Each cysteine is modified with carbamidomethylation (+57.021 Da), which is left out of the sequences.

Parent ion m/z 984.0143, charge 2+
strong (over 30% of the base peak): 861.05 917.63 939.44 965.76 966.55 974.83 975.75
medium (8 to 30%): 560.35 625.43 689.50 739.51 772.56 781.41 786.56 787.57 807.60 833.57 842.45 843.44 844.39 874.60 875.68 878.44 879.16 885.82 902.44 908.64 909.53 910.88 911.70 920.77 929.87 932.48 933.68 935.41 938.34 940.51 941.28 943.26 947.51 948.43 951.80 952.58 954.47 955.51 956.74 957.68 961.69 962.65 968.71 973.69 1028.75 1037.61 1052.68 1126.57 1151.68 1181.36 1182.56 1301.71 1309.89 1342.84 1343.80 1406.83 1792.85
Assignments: 625.43: b5, 739.51: b6, 786.56: y6, 807.60: y13++, 939.44: b8, 940.51: b8 13C, 974.83: prec-H2O++, 1028.75: y8, 1052.68: b9, 1342.84: y11, 1343.80: y11 13C, 1792.85: b15
Likeliest peptide: [-17.0265]-QLERDNAELEKLIQER
ID confidence: 0.99
Alternatives: nothing close
Formula: C83H139N25O30
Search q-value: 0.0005
Protein match: Keratin, type I cuticular Ha4 (KRT34, O76011)
Protein positions: 76-91
Observed mass: 1966.014 Da

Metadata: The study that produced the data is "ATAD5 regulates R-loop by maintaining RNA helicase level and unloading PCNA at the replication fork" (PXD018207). The sample was sourced from Homo sapiens. The sample: strain: HEK293T; material: nuclear extract; extract: Strep-Tactin pull-down. Enzyme used for proteolysis: trypsin. Instrument: Orbitrap Fusion Lumos (fragmentation by CID). Low-resolution MS/MS; allow 0.5 m/z on fragment masses.